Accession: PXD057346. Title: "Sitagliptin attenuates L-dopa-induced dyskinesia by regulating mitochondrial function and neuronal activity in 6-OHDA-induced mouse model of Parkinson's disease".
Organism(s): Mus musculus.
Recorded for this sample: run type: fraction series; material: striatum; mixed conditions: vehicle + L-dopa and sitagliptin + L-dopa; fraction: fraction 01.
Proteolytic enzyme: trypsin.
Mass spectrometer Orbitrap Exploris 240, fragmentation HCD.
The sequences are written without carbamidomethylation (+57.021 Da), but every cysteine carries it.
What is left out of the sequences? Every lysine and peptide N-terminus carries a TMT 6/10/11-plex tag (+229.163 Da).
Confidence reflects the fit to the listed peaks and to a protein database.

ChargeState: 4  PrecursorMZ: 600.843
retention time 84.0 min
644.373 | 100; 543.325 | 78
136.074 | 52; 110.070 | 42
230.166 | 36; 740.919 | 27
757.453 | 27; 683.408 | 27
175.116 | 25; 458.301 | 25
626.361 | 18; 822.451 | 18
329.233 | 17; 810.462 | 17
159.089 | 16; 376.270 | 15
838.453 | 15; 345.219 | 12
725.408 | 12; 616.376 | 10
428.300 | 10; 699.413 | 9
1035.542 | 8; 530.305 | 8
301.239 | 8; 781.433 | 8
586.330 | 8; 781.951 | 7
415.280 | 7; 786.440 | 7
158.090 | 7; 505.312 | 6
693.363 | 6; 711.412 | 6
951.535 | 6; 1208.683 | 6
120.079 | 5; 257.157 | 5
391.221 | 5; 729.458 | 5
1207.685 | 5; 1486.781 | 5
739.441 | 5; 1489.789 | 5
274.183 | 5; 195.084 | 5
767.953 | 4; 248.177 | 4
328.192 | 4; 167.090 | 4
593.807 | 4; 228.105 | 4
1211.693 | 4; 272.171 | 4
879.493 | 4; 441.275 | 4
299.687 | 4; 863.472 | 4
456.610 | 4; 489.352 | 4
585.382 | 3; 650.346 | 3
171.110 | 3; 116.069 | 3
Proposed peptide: VVDTLYDGKLGHWLAVR
Certainty: 0.99
Modifications: only the fixed ones
Molecular formula: C106[13C]8H180N26[15N]2O28
Intensity explained: 86%
Backbone bonds with an ion: 15 of 16
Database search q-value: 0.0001
Measured neutral mass: 2399.343 Da
Order taken from the database: G8-K9
Assignments: 175.116 -> y1, 274.183 -> y2, 345.219 -> y3, 458.301 -> y4, 781.433 -> y6, 391.221 -> y6++, 838.453 -> y7, 951.535 -> y8, 683.408 -> y10++, 740.919 -> y11++, 822.451 -> y12++, 329.233 -> b1, 428.300 -> b2, 543.325 -> b3, 644.373 -> b4, 757.453 -> b5, 1035.542 -> b7, 725.408 -> b9++, 781.951 -> b10++, 810.462 -> b11++, 586.330 -> b12+++, 158.090 -> y1-NH3, 257.157 -> y2-NH3, 328.192 -> y3-NH3, 441.275 -> y4-NH3, 626.361 -> b4-H2O, 739.441 -> b5-H2O, 301.239 -> a1, 616.376 -> a4, 729.458 -> a5, 167.090 -> GH-CO internal, 171.110 -> LG internal, 195.084 -> GH internal, 415.280 -> GK internal, 530.305 -> DGK internal, 585.382 -> GKLG internal, 693.363 -> YDGK internal, 110.070 -> immonium H, 136.074 -> immonium Y, 159.089 -> immonium W, 230.166 -> intact tag